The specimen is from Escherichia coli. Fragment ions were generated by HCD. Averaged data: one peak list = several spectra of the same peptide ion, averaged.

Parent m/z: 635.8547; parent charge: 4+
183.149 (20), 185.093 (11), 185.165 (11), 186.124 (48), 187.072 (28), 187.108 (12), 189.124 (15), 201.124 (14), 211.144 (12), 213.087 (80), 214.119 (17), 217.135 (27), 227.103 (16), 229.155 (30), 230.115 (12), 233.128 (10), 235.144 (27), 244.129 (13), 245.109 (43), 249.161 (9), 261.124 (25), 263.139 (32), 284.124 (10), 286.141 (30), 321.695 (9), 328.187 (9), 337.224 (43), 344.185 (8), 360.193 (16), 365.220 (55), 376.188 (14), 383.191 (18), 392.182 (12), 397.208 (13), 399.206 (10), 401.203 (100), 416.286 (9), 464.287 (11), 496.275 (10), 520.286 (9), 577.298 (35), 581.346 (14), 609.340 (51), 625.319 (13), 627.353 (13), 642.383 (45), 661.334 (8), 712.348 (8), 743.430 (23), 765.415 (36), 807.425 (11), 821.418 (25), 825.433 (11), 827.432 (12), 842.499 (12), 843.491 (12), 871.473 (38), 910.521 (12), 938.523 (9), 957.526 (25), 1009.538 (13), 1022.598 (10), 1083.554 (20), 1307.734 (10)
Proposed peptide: DAVLGGVRPDLTLYLDVTPEVGLK
How sure: fairly confident
Modified residues: none
Assignments:
416.29 → y4
642.38 → y6
321.70 → y6(2+)
743.43 → y7
842.50 → y8
957.53 → y9
187.07 → b2
286.14 → b3
1307.73 → b13
843.49 → y8+i